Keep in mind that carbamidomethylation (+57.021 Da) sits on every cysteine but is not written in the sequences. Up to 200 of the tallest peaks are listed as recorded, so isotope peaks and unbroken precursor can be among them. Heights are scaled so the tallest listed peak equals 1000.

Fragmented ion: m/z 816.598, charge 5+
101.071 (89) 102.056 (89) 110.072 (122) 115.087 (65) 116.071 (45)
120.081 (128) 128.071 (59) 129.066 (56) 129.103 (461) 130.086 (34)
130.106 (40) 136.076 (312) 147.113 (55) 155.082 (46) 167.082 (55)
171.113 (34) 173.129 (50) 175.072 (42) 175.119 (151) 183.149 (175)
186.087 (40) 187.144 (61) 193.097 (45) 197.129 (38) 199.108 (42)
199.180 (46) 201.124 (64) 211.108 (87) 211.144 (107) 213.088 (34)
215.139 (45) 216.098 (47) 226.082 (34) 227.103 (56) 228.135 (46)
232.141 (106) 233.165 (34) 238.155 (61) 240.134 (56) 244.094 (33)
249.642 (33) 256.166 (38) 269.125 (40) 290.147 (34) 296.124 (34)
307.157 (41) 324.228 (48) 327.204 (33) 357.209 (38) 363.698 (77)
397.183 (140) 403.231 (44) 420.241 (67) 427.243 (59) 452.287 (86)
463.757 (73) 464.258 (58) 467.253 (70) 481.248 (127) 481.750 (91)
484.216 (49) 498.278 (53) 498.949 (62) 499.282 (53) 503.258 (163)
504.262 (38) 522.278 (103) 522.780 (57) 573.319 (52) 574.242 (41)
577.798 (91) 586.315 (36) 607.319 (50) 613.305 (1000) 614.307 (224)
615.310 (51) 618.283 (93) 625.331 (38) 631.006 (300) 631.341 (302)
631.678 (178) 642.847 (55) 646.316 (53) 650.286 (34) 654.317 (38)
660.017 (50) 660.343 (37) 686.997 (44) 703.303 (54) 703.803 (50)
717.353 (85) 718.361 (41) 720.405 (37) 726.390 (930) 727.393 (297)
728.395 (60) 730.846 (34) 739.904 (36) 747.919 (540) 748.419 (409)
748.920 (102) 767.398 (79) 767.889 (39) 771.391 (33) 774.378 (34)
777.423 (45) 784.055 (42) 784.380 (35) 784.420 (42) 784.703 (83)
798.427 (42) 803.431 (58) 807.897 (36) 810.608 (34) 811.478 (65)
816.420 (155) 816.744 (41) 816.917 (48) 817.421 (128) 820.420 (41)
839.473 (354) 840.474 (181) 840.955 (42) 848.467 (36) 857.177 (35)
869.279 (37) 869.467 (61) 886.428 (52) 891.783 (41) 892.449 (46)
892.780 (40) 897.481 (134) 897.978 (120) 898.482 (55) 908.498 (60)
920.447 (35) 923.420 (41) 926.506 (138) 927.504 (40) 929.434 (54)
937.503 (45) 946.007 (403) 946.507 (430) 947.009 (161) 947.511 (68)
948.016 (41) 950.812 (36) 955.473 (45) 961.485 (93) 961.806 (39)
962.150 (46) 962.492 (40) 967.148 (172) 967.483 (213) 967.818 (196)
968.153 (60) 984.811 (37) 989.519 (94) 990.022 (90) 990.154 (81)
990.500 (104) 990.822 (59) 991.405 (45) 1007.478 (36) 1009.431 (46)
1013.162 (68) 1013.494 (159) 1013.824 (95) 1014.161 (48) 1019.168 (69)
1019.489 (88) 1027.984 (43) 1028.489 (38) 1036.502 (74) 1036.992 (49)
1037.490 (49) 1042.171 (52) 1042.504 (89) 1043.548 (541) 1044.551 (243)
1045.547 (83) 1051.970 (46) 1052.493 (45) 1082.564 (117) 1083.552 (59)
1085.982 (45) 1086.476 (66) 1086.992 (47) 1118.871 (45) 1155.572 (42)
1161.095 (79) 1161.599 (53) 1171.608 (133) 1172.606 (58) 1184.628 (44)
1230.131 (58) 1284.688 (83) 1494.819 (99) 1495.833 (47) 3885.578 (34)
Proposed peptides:
* RGAAAADLLSSS[Phospho]PESQHGGTQSPGGGQPLLQPTKVDAAEGR	uncertain, 60%
* RGAAAADLLSSSPES[Phospho]QHGGTQSPGGGQPLLQPTKVDAAEGR	outside chance, 15%
* RGAAAADLLSS[Phospho]SPESQHGGTQSPGGGQPLLQPTKVDAAEGR	outside chance, 15%
These differ only in where the modification sits.
Ion assignments (best match): 101.071 -> Imm-Q, 102.056 -> Imm-E, 110.072 -> Imm-H, 129.066 -> internal-GA, 155.082 -> internal-PG, 171.113 -> internal-PT-CO, 173.129 -> internal-LS-CO, 175.072 -> internal-SS, 175.119 -> y1, 183.149 -> internal-PL-CO, 186.087 -> internal-GQ, 199.108 -> internal-PT, 201.124 -> internal-LS, 211.144 -> internal-PL, 216.098 -> internal-SQ, 227.103 -> internal-PE, 232.141 -> y2, 249.642 -> b6^2, 269.125 -> internal-PGGG, 307.157 -> b7^2, 324.228 -> internal-PLL, 327.204 -> internal-PTK, 363.698 -> b8^2, 397.183 -> internal-PGGGQ, 420.241 -> b9^2, 427.243 -> b5, 452.287 -> internal-QPLL, 463.757 -> b10^2, 464.258 -> b10^2+i, 481.248 -> b6-NH3, 498.278 -> b6, 498.949 -> y14^3, 499.282 -> y14^3+i, 503.258 -> y5, 504.262 -> y5+i, 522.278 -> y10^2, 522.780 -> y10^2+i, 577.798 -> y11-NH3^2, 613.305 -> b7, 614.307 -> b7+i, 615.310 -> b7+2i, 618.283 -> y6, 631.006 -> y19^3, 631.341 -> y19^3+i, 631.678 -> y19^3+2i, 642.847 -> y12^2, 660.017 -> y20^3, 660.343 -> y20^3+i, 717.353 -> y7, 718.361 -> y7+i, 726.390 -> b8, 727.393 -> b8+i, 728.395 -> b8+2i, 747.919 -> y14^2, 748.419 -> y14^2+i, 748.920 -> y14^2+2i, 803.431 -> y15-NH3^2, 811.478 -> a9, 839.473 -> b9, 840.474 -> b9+i, 891.783 -> y27^3, 897.481 -> y18^2, 897.978 -> y18^2+i, 898.482 -> y18^2+2i, 908.498 -> b10-H2O, 926.506 -> b10, 927.504 -> b10+i, 946.007 -> y19^2, 946.507 -> y19^2+i, 947.009 -> y19^2+2i, 947.511 -> y19^2+3i, 967.148 -> y29^3, 967.483 -> y29^3+i, 967.818 -> y29^3+2i, 968.153 -> y29^3+3i, 989.519 -> y20^2, 990.022 -> y20^2+i, 1043.548 -> y10, 1044.551 -> y10+i, 1045.547 -> y10+2i, 1082.564 -> b12-H3PO4, 1083.552 -> b12-H3PO4+i, 1085.982 -> b22-H2O^2, 1086.476 -> b22-NH3^2, 1086.992 -> b22-NH3^2+i, 1161.095 -> y24^2, 1161.599 -> y24^2+i, 1171.608 -> y11, 1172.606 -> y11+i, 1284.688 -> y12, 1494.819 -> y14, 1495.833 -> y14+i

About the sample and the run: This one is from Homo sapiens. Sample details: material: cultured cells (cell line). What were the spectra measured on? Q Exactive HF.